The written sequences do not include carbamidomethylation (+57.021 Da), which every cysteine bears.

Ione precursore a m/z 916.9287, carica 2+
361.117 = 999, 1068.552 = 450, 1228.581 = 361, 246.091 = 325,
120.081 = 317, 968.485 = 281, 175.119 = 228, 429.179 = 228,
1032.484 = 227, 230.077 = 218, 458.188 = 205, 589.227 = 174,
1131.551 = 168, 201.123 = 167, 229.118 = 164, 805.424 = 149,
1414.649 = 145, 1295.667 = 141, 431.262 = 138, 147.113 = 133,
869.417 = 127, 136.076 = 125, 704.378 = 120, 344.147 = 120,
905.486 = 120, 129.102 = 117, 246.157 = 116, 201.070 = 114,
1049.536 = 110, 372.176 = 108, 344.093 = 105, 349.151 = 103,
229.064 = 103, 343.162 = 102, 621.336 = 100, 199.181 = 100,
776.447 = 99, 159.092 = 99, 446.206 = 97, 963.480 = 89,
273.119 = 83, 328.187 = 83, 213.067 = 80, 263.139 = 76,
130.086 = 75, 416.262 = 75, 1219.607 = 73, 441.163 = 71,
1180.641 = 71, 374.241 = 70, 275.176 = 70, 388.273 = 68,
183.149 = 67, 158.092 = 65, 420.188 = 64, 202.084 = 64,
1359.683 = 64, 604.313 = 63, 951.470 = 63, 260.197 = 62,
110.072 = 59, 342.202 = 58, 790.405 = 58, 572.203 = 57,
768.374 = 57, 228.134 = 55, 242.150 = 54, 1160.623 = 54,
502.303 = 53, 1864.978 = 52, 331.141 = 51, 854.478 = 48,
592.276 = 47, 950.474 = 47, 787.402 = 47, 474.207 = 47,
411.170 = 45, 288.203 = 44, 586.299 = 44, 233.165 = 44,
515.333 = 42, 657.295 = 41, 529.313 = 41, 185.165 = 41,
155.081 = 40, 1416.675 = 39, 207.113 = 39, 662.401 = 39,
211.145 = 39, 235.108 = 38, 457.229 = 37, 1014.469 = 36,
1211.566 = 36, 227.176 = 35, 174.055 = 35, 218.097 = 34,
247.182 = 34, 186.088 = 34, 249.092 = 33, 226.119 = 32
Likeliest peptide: MNDIDIVYTM(ox)W(kyn)GNLK
Chance of being right: 90%
Monoisotopic mass: 1831.8485 Da; Precursor mass error: -3.1 ppm; Intensity explained: 46%; Precursor neutral mass: 1831.843 Da; Stretches of unproven order: M1-N2
Peak assignments: 129.102 = y1-H2O, 130.086 = y1-NH3, 136.076 = imm Y, 147.113 = y1, 159.092 = imm W, 218.097 = a2, 229.064 = b2-NH3, 246.091 = b2, 260.197 = y2, 328.187 = int DIV, 342.202 = int IDI, 343.162 = int NDI, 344.093 = b3-NH3, 344.147 = int DID, 361.117 = b3, 374.241 = y3, 431.262 = y4, 446.206 = a4, 457.229 = int DIDI, 458.188 = int NDID, 474.207 = b4, 572.203 = b5-NH3, 589.227 = b5, 604.313 = y5-NH3, 621.336 = y5, 704.378 = y6-CH4SO, 768.374 = y6, 805.424 = y7-CH4SO, 869.417 = y7, 968.485 = y8-CH4SO, 1014.469 = y8-H2O, 1032.484 = y8, 1131.551 = y9, 1180.641 = y10-CH4SO, 1295.667 = y11-CH4SO

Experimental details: Species in the dataset: Spodoptera frugiperda and Trichoplusia ni. Experimental condition: strain: Sf21; material: cells; extract: tryptic peptides, high pH reversed-phase prefractionated; method: MaxQuant Andromeda peak list, HCD FTMS. Protease for the digest: trypsin. Multiply charged fragments may be listed at their singly charged m/z, since the data were charge-deconvoluted.